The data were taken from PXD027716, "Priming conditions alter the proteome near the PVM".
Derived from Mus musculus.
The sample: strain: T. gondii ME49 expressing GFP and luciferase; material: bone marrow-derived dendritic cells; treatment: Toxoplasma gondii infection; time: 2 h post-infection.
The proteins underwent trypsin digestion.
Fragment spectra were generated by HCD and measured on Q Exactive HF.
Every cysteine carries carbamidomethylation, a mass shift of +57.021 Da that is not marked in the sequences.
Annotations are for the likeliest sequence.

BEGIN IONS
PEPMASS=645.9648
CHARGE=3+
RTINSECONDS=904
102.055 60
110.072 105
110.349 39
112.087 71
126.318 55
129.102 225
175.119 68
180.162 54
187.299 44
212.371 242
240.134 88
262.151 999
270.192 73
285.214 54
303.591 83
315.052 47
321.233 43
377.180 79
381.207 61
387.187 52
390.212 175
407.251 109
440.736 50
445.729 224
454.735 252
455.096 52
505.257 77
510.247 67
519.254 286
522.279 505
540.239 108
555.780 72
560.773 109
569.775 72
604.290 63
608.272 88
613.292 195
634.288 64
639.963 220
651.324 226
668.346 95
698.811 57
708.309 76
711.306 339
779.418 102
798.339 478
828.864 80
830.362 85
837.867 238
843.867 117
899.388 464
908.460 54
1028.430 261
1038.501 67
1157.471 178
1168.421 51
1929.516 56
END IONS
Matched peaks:
175.119: y1
262.151: y2
377.180: y3
540.239: y4
711.306: y6
798.339: y7
899.388: y8
1028.430: y9
1157.471: y10
270.192: b2
407.251: b3
522.279: b4
651.324: b5
779.418: b6
390.212: b6(2+)
908.460: b7
454.735: b7(2+)
519.254: b8(2+)
569.775: b9(2+)
613.292: b10(2+)
837.867: b14(2+)
698.811: y12-H2O(2+)
505.257: b4-NH3
381.207: b6-H2O(2+)
445.729: b7-H2O(2+)
510.247: b8-H2O(2+)
560.773: b9-H2O(2+)
604.290: b10-H2O(2+)
828.864: b14-H2O(2+)
639.963: parent-H2O(3+)
387.187: internal EKE
102.055: immonium E
110.072: immonium H
112.087: immonium R-NH3
Top candidate: RLHDEKEETSGNYDSR
Confidence in the match: 0.99
PTMs: none; Elemental formula: C78H122N26O32; Monoisotopic mass: 1934.8718 Da; Mass error: +0.4 ppm; Share of listed intensity explained: 78%; Backbone bonds with an ion: 13 of 15; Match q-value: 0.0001; Species: Mus musculus; Precursor neutral mass: 1934.873 Da